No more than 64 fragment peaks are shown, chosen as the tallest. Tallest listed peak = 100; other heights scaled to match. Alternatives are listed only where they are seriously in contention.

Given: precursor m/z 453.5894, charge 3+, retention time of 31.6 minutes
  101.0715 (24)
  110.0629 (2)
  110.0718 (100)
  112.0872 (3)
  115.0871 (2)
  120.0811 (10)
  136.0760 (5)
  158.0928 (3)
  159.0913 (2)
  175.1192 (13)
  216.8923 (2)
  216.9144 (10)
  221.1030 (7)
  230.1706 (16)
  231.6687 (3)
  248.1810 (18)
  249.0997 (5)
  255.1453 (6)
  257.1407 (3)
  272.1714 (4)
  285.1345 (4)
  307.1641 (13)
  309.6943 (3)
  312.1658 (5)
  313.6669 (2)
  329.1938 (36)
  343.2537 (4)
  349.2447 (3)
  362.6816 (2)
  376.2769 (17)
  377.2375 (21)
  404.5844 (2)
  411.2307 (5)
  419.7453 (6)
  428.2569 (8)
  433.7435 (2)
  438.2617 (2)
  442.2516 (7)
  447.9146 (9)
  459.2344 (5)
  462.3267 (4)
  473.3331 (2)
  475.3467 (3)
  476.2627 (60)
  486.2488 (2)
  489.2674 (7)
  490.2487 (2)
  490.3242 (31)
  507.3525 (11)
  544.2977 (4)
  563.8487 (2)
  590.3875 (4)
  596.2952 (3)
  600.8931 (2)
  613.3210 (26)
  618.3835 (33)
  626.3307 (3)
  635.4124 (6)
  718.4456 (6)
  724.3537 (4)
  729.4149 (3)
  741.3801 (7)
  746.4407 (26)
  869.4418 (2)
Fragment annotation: [(101.07, "imm. Q"), (110.07, "imm. H"), (112.09, "imm. R-17"), (120.08, "imm. F"), (158.09, "y1-17"), (175.12, "y1"), (230.17, "tag ion"), (255.15, "y2-17"), (257.14, "internal HF-28"), (272.17, "y2"), (285.13, "internal HF"), (307.16, "y5^2+"), (312.17, "y3-17"), (329.19, "y3"), (349.24, "a1"), (362.68, "y6-17^2+"), (377.24, "b1"), (433.74, "b5-17^2+"), (442.25, "b5^2+"), (447.91, "parent-17^3+"), (459.23, "y4-17"), (462.33, "a2"), (476.26, "y4"), (490.32, "b2"), (544.30, "b7^2+"), (590.39, "a3"), (596.30, "y5-17"), (613.32, "y5"), (618.38, "b3"), (718.45, "a4"), (724.35, "y6-17"), (729.41, "b4-17"), (741.38, "y6"), (746.44, "b4"), (869.44, "y7")]
Assignment: [TMT6plex]-FLQQHFGPR, probability 99%
Error: +0.4 ppm; Intensity explained: 78%; Backbone bonds with an ion: 8 of 8

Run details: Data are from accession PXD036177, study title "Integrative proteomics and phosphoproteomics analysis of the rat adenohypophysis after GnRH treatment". The analysed material came from Rattus norvegicus. Recorded for this sample: material: adenohypophysis; multiplexed conditions: negative control and GnRH (gonadorelin) treated. enzyme=trypsin. How were the spectra acquired? On Q Exactive HF, using HCD.